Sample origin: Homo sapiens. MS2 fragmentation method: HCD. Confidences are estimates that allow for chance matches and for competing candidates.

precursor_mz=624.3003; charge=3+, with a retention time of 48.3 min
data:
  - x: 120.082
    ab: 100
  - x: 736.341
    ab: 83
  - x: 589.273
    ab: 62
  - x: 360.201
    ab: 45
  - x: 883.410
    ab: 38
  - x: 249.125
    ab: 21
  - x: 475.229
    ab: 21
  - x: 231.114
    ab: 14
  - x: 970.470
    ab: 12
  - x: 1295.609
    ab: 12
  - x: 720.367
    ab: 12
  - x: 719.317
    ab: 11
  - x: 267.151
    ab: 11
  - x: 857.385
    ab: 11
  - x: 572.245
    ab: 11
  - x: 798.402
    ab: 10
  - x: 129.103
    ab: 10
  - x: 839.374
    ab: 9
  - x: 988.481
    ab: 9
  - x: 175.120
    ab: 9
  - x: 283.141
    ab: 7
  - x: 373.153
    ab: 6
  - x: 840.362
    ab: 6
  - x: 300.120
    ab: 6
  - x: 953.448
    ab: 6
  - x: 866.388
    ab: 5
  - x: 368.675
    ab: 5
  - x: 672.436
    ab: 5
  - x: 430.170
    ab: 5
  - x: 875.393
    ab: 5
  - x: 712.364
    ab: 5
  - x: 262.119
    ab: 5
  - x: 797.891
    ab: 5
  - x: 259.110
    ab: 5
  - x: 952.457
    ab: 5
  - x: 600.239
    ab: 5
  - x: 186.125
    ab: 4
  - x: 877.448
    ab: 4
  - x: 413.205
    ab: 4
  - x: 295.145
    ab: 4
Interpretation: EFNGKPDSLFFNDGQR [very high, 99%]
Modifications: none; Formula: C83H119N23O27; Calculated mass: 1869.8646 Da; Mass error: +7.7 ppm; Explained intensity: 84%; Backbone bonds with an ion: 9 of 15; Neutral mass: 1869.879 Da
Fragment assignments: 120.082: immonium F, 736.341: y6, 589.273: y5, 360.201: y3, 883.410: y7, 249.125: a2, 475.229: y4, 970.470: b9-H2O, 1295.609: y11, 719.317: y6-NH3, 267.151: internal FF-CO, 857.385: b8-H2O, 572.245: y5-NH3, 988.481: b9, 175.120: y1, 373.153: b3-H2O, 300.120: internal PDS, 866.388: y7-NH3, 368.675: y6++, 430.170: b4-H2O, 875.393: b8, 262.119: internal FN, 797.891: y14++, 259.110: b2-H2O, 186.125: internal GK, 413.205: internal PDSL, 295.145: internal FF